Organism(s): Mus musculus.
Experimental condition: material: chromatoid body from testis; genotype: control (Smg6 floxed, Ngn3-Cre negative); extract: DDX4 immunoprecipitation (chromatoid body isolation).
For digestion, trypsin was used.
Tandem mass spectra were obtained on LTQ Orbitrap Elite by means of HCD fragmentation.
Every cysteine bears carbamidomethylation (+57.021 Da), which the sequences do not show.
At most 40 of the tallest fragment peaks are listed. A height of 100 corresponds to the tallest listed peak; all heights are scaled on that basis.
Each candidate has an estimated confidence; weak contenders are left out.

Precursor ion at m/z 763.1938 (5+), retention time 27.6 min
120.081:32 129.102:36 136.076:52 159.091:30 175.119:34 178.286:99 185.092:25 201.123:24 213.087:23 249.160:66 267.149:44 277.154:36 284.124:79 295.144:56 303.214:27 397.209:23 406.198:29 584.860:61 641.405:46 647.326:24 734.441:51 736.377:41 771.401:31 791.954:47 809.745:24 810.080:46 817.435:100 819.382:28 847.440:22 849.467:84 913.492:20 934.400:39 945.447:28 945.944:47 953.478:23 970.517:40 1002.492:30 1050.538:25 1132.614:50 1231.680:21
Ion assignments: 175.12 (y1+ +R), 303.21 (y2+ +K), 584.86 (y10++), 641.41 (y11++ +I), 734.44 (y12++ +W), 791.95 (y13++ +D), 849.47 (y14++ +D), 913.49 (y15++ +Q), 970.52 (y16++ +N), 1050.54 (y17++ +C), 277.15 (b2+ +LY), 406.20 (b3+ +E), 736.38 (b13++), 249.16 (a2+), 284.12 (internal EGP), 397.21 (internal EGPI), 136.08 (imm Y), 159.09 (imm W)
Peptide call: LYELDGLREGPIDLGACNQDDWITAVRPVIEKR
Probability: 0.90
Other contenders: -
Modified residues: only the fixed ones; Precursor mass error: -1.0 ppm; Intensity explained: 48%; Bonds covered: 13 of 32; Source protein: Ubiquitin carboxyl-terminal hydrolase isozyme L5 (Uchl5, Q9WUP7); Organism: Mus musculus